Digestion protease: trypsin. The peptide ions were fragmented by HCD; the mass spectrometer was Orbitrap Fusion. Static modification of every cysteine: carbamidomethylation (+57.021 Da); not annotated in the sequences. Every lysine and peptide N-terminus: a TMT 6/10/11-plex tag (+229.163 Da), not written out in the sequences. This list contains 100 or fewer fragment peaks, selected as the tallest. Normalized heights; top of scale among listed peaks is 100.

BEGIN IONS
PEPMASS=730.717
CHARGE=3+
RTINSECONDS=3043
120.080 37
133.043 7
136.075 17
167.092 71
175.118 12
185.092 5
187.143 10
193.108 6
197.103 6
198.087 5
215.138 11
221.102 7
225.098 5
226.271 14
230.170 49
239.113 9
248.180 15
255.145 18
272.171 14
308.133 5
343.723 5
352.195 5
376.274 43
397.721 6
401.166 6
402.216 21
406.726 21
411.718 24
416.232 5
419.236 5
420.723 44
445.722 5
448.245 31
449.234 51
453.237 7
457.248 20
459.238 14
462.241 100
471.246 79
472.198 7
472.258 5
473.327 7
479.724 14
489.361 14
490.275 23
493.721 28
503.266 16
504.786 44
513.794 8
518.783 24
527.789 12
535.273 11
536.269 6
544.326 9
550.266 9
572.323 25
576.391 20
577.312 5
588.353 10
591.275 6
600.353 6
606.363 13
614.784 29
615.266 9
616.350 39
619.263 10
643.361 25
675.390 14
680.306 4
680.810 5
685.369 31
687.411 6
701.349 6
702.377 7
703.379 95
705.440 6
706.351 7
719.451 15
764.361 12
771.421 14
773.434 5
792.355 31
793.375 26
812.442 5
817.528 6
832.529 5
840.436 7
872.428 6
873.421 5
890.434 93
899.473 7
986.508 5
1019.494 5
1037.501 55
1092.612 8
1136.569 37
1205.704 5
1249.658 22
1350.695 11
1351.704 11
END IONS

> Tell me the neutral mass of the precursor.
2189.129 Da; that is (m/z − 1.00728) times 3.

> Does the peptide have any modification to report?
None to report.

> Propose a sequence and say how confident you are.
{"GDTLSHTLVFPSSEAFPR": "99%"}

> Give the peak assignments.
120.080 (imm F), 175.118 (y1), 185.092 (internal PS), 187.143 (internal TL-CO), 197.103 (internal SH-CO), 215.138 (internal TL), 221.102 (internal HT-H2O), 225.098 (internal SH), 230.170 (whole tag), 239.113 (internal HT), 255.145 (y2-NH3), 272.171 (y2), 352.195 (internal HTL), 401.166 (internal PSSE), 402.216 (b2), 411.718 (b6-H2O++), 419.236 (y3), 420.723 (b6++), 445.722 (y8++), 462.241 (b7-H2O++), 471.246 (b7++), 490.275 (y4), 503.266 (b3), 518.783 (b8-H2O++), 527.789 (b8++), 588.353 (a4), 616.350 (b4), 685.369 (b5-H2O), 703.379 (b5), 706.351 (y6), 793.375 (y7), 812.442 (a6), 840.436 (b6), 872.428 (y8-H2O), 873.421 (y8-NH3), 890.434 (y8), 1019.494 (y9-H2O), 1037.501 (y9), 1136.569 (y10), 1249.658 (y11), 1350.695 (y12), 1351.704 (y12 M+1)